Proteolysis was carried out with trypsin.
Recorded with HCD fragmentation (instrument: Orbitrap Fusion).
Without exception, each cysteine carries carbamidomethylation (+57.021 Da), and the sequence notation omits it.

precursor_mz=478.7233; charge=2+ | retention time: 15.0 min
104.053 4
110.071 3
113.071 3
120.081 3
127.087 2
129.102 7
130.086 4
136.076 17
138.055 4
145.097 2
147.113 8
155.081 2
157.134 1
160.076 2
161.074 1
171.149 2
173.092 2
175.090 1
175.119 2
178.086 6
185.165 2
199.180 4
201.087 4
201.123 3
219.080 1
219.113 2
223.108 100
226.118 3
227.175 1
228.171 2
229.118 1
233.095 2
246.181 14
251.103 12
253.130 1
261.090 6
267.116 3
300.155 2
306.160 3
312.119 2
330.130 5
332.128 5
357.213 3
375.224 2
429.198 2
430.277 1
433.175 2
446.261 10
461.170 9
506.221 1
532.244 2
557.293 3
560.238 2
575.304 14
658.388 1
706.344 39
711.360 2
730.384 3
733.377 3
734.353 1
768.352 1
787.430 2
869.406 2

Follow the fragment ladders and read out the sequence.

Precursor (2+) at m/z 478.7233: neutral mass 955.432 Da.

The y ladder begins at 19.018 (water plus a proton) and is read from the C-terminus:
y1 147.113: +128.095 = K
y2 246.181: +99.068 = V
y3 375.224: +129.043 = E
y4 446.261: +71.037 = A
y5 575.304: +129.043 = E
y6 706.344: +131.040 = M
y7 869.406: +163.062 = Y
Subtracting the last y ion from MH+: 87.03 = S

SYMEAEVK matches; calculated mass 955.432 Da.

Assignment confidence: near certain, 99%
Peak identities: immonium M at 104.053, y1-H2O at 129.102, y1-NH3 at 130.086, immonium Y at 136.076, y1 at 147.113, internal-EA-CO at 173.092, internal-EA at 201.087, internal-EV-CO at 201.123, a2 at 223.108, y2-H2O at 228.171, internal-EV at 229.118, b2-H2O at 233.095, y2 at 246.181, b2 at 251.103, internal-ME at 261.090, internal-AEV at 300.155, internal-EAE-H2O at 312.119, internal-EAE at 330.130, internal-MEA at 332.128, y3-H2O at 357.213, y3 at 375.224, internal-EAEV at 429.198, y4 at 446.261, internal-MEAE at 461.170, y5-H2O at 557.293, y5 at 575.304, y6 at 706.344, y7 at 869.406